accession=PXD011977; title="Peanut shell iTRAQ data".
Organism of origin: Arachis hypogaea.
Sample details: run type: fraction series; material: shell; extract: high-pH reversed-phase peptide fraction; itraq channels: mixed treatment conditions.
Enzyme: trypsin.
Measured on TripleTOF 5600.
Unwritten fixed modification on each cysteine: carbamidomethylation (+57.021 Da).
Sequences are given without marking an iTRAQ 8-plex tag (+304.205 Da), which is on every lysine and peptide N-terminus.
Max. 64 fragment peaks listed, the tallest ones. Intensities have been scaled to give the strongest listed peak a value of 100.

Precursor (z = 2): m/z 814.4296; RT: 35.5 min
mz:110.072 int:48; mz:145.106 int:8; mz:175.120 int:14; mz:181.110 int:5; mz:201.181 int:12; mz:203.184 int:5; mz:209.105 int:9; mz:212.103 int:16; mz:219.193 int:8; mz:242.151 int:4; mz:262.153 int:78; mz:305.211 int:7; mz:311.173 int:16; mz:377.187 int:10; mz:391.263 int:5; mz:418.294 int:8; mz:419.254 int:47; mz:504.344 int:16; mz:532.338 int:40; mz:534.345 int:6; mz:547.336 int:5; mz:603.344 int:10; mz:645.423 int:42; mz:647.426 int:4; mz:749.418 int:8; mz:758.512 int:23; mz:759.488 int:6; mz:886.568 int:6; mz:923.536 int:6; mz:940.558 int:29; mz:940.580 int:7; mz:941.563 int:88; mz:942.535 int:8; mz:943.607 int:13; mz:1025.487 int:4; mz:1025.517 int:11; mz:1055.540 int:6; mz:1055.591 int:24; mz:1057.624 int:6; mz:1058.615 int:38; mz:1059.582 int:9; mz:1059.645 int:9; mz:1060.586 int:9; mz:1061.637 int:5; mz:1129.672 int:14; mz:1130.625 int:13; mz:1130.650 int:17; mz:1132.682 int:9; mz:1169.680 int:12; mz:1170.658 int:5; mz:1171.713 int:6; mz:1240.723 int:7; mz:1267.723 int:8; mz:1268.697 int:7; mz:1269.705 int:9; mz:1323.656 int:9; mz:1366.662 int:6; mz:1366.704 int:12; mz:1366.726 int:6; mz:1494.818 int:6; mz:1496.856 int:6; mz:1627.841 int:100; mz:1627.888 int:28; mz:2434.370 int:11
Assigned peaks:
ion	m/z
y1	175.120
y2	262.153
y5	603.344
b1	418.294
b2	547.336
b6	1025.517
b9	1366.704
precursor	1627.841
intact tag	305.211
Peptide: LEESFDLIN[Deamidated]SR
Certainty: about even